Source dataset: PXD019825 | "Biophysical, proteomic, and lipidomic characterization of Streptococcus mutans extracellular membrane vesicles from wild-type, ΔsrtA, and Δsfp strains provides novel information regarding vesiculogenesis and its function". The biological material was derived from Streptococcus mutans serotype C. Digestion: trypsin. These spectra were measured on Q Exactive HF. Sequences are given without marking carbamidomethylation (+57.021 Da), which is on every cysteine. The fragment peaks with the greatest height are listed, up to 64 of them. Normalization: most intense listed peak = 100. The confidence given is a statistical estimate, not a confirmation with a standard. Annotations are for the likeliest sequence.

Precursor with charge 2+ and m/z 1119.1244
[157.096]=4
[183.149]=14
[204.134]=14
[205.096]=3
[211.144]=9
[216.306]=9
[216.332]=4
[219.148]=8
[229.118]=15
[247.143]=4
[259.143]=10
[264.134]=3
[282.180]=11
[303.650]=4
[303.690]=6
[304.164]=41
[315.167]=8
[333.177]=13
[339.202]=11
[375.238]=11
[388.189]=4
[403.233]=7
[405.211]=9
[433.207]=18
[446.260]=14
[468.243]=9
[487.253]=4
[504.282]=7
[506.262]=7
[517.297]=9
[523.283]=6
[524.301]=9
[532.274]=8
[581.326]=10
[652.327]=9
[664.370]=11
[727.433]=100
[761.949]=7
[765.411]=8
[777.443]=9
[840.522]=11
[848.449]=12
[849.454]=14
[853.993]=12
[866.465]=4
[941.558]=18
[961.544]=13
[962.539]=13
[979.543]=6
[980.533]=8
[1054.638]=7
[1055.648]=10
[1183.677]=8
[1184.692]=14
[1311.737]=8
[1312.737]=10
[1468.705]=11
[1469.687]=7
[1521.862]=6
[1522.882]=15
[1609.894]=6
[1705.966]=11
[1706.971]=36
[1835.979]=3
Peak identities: 204.134 [y2], 333.177 [y3], 446.260 [y4], 517.297 [y5], 727.433 [y7], 840.522 [y8], 941.558 [y9], 1054.638 [y10], 1183.677 [y11], 1311.737 [y12], 1521.862 [y14], 1705.966 [y16], 157.096 [b2], 304.164 [b3], 403.233 [b4], 532.274 [b5], 315.167 [y3-H2O], 375.238 [a4], 504.282 [a5], 282.180 [internal PLA], 339.202 [internal PIQ], 433.207 [internal GFVE], 468.243 [internal PIQE], 523.283 [internal PSPIQ], 581.326 [internal PIQEL], 652.327 [internal PSPIQE], 1312.737 [y12 isotope]
Sequence: VGFVEPSPIQELTIPLALEGK 99%
Modified residues: none; Molecular formula: C104H169N23O31; Calculated monoisotopic mass: 2236.2355 Da; Matched intensity: 53%; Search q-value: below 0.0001; Neutral mass: 2236.234 Da; Order not shown by the fragments: V1-G2, P6-S7, P8-I9, P15-L16, G20-K21